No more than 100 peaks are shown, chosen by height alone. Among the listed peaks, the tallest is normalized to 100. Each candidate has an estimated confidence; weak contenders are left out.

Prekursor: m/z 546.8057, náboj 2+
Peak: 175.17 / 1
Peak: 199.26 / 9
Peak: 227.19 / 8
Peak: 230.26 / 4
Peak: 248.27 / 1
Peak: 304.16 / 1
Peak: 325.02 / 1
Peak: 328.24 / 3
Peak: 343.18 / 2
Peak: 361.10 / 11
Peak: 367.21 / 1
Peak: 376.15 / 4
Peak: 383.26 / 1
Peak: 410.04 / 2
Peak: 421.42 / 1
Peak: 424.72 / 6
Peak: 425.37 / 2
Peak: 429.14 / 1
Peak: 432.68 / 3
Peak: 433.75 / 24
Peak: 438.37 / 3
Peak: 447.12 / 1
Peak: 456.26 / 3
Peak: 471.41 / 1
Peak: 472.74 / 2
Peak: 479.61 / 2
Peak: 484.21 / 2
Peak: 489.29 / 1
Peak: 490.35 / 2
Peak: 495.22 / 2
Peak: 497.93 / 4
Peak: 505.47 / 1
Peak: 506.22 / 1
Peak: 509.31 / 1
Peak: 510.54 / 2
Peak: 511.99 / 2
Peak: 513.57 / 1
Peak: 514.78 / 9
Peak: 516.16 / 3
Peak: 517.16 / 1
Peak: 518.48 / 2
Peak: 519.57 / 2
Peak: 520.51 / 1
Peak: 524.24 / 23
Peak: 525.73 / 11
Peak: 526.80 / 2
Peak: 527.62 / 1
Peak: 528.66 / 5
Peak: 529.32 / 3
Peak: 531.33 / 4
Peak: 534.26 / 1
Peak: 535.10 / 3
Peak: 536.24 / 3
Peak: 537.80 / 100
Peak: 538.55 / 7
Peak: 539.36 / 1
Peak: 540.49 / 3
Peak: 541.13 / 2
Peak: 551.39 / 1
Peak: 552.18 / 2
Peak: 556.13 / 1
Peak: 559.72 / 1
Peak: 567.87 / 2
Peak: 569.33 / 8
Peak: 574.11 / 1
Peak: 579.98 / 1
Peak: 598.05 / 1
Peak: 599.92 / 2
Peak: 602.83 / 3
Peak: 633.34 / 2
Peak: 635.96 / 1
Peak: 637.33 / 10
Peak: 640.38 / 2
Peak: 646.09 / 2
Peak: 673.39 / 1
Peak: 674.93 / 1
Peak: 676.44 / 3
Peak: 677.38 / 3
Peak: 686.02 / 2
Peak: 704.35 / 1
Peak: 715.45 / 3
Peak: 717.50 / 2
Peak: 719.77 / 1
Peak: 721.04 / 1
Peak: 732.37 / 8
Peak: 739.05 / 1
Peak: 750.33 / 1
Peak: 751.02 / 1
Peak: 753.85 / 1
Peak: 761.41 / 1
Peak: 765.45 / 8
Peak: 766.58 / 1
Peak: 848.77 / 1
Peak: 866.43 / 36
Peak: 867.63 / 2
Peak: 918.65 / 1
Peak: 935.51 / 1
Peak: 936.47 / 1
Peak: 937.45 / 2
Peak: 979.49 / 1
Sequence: LLTQLYGER
Confidence: high, 99%
Chemical formula: C49H81N13O15; Theoretical neutral mass: 1091.5975 Da; Precursor mass error: -0.6 ppm; Order not fixed by the main ion series: G7-R9
Explained peaks:
- 199.26: a2
- 227.19: b2
- 328.24: b3
- 361.10: y3
- 433.75: y7^2
- 438.37: b4-18
- 456.26: b4
- 524.24: y4
- 537.80: prec-18^2
- 569.33: b5
- 637.33: y5
- 715.45: b6-17
- 732.37: b6
- 765.45: y6
- 766.58: y6 isotope
- 866.43: y7

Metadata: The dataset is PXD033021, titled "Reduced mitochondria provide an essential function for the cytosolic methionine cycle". Derived from Paratrimastix pyriformis. Conditions of this sample: material: cells; tmt channels: differential centrifugation subcellular fractions (LOPIT). The protein sample was treated with trypsin for digestion. The measurements used Orbitrap Fusion as the mass spectrometer and CID for fragmentation. Expect fragment mass errors of up to 0.5 m/z.